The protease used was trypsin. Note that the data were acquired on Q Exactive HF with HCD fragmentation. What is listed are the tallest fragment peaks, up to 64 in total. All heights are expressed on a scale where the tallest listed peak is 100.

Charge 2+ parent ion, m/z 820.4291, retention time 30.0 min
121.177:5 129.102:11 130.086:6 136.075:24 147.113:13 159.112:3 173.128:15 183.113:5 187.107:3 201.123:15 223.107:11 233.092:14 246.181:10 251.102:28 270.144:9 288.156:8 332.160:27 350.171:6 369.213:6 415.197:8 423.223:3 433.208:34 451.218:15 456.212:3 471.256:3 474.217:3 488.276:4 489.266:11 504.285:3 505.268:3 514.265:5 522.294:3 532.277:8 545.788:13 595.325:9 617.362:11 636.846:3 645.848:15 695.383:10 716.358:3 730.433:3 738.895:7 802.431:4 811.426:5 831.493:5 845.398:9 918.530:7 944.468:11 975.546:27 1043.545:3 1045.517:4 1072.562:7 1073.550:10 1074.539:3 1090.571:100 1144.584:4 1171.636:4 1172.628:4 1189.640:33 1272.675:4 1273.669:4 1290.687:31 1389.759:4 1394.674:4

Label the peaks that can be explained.
147.11: y1 | 246.18: y2 | 489.27: y4 | 617.36: y5 | 831.49: y7 | 918.53: y8 | 975.55: y9 | 488.28: y9(2+) | 1090.57: y10 | 545.79: y10(2+) | 1189.64: y11 | 595.33: y11(2+) | 1290.69: y12 | 645.85: y12(2+) | 1389.76: y13 | 695.38: y13(2+) | 738.90: y14(2+) | 251.10: b2 | 350.17: b3 | 451.22: b4 | 1394.67: b13 | 129.10: y1-H2O | 130.09: y1-NH3 | 471.26: y4-H2O | 1072.56: y10-H2O | 1073.55: y10-NH3 | 1171.64: y11-H2O | 1272.68: y12-H2O | 1273.67: y12-NH3 | 636.85: y12-H2O(2+) | 233.09: b2-H2O | 332.16: b3-H2O | 433.21: b4-H2O | 532.28: b5-H2O | 223.11: a2 | 423.22: a4 | 811.43: prec-H2O(2+) | 159.11: SV-CO internal | 173.13: VT-CO internal | 183.11: VT-H2O internal | 187.11: SV internal | 201.12: VT internal | 270.14: SVT-H2O internal | 288.16: SVT internal | 136.08: immonium Y

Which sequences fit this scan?
YSVTVN(deam)GSTLKNEVK
Reliability: 99%

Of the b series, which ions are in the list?
b2, b3, b4 and b13.

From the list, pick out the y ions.
y1, y2, y4, y5, y7, y8, y9, y10, y11, y12, y13 and y14.

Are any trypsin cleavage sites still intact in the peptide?
Missed cleavage count: 1; located after K11.